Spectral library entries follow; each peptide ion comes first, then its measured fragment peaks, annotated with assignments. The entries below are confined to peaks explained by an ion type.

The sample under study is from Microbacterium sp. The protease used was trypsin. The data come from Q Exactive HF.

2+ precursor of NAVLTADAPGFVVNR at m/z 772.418
• m=285.154 h=1000 b3
• m=788.436 h=483 y7
• m=186.087 h=452 b2
• m=974.501 h=212 y9
• m=859.474 h=207 y8
• m=158.092 h=173 a2
• m=175.119 h=149 y1
• m=120.081 h=117 imm(F)
Assignment confidence: confident, 99%